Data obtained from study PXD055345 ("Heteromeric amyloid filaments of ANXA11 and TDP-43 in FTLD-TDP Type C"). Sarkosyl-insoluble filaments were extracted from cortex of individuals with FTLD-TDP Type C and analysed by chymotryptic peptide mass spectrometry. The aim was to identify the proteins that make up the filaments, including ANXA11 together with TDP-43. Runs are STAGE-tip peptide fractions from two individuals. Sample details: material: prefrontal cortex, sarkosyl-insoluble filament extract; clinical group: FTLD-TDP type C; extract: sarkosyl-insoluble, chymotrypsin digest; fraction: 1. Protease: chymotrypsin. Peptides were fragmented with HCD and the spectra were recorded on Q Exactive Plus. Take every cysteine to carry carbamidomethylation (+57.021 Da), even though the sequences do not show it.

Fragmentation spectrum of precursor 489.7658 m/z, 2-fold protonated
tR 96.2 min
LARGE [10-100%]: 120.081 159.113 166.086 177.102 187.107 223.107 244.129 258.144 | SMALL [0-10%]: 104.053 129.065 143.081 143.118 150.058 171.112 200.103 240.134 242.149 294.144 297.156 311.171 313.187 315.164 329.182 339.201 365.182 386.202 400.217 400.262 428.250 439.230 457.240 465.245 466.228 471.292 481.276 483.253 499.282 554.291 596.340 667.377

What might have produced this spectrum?
  SVGLSGLAAGF (0.99)

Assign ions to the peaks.
166.09 y1 +F
223.11 y2 +G
294.14 y3 +A
365.18 y4 +A
187.11 b2 +SV
244.13 b3 +G
339.20 b4-H2O
483.25 b6-H2O
596.34 b7-H2O
667.38 b8-H2O
159.11 a2
129.07 int. AG
143.08 int. AA
143.12 int. GL-CO
171.11 int. GL
200.10 int. AAG
240.13 int. GLS-H2O
242.15 int. GLA
258.14 int. GLS
313.19 int. GLAA
315.16 int. GLSG
329.18 int. SGLA
120.08 imm F

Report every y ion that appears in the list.
y1, y2, y3 and y4.